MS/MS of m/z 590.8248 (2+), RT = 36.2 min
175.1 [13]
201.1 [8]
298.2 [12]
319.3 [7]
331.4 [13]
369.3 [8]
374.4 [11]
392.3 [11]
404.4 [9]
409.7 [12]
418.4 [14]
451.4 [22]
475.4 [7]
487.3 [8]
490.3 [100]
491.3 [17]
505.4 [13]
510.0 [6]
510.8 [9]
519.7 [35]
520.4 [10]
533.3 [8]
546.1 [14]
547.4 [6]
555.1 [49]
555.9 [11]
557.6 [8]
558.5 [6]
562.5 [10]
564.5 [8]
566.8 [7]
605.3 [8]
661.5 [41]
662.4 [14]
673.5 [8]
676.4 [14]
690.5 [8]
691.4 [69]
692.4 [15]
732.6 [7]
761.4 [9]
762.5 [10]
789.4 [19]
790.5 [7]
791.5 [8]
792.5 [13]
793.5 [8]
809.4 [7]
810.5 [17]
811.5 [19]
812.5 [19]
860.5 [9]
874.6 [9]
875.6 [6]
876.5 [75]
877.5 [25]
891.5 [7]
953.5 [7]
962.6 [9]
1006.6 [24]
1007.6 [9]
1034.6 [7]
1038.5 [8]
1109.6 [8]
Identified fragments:
175.1	y1
490.3	y4
605.3	y5
676.4	y6
789.4	y7
392.3	b1
505.4	b2
691.4	b4
891.5	b6
1006.6	b7
487.3	b2-H2O
673.5	b4-H2O
491.3	y4 isotope
692.4	b4 isotope
790.5	y7 isotope
1007.6	b7 isotope
Shortlist:
- [iTRAQ8plex]-SLADSLDR (99%)
Matched intensity: 34%
Bonds covered: 6 of 7
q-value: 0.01
From protein: DIS3 homolog, exosome endoribonuclease and 3'-5' exoribonuclease (Dis3, F7EPZ4)
Residues: 788-795
Observed mass: 1179.635 Da
Order not shown by the fragments: S5-L6

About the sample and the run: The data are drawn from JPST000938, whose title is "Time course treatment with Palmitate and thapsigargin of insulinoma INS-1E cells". The sample material stems from Rattus rattus. Experimental condition: material: INS-1E insulinoma cells; strain: INS-1E. Protease for the digest: trypsin. Instrument: LTQ Orbitrap Velos, CID. Fragment m/z values are accurate only to about 0.5.